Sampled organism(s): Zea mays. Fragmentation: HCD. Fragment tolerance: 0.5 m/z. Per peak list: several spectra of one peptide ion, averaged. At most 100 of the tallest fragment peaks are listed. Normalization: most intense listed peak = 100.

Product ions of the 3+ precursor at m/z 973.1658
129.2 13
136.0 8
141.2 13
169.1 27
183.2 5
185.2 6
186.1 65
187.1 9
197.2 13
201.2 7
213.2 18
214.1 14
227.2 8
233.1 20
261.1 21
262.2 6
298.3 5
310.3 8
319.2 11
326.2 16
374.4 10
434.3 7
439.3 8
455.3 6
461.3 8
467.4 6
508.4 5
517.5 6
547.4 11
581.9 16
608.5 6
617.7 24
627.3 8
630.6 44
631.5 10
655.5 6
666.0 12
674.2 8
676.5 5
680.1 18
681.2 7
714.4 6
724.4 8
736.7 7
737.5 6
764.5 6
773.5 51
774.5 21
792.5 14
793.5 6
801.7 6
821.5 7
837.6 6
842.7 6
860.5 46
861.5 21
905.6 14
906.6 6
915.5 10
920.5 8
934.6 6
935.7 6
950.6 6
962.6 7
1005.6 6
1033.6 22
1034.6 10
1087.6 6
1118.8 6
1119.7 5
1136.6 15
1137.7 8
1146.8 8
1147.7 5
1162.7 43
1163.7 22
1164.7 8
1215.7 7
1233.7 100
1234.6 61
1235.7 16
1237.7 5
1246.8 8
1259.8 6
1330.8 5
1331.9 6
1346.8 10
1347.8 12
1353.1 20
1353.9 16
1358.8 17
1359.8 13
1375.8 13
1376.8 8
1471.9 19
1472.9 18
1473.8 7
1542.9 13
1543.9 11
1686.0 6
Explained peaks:
ion	m/z
y1-H2O	129.2
immonium Y	136.0
a2	186.1
b2-NH3	197.2
y3	319.2
y4	434.3
y5	547.4
y11++	617.7
y12++	674.2
y6	676.5
y13-H2O++	714.4
y7	773.5
y7 iso1	774.5
y8	860.5
y8 iso1	861.5
b9	1005.6
b10	1118.8
y10	1136.6
y10 iso1	1137.7
y11-H2O	1215.7
y11	1233.7
y11 iso1	1234.6
y23-H2O++	1237.7
y12	1346.8
y25++	1353.1
b13	1375.8
b13 iso1	1376.8
y14	1542.9
y14 iso1	1543.9
Interpretation: NVPDIISEHLGAEPVLPYLSPELDGDK (confidence 98%)
Elemental formula: C131H205N31O44; Backbone bonds with an ion: 13 of 26; Order not shown by the fragments: N1-V2, P3-H9, G11-E13, P14-V15, Y18-L19, G25-K27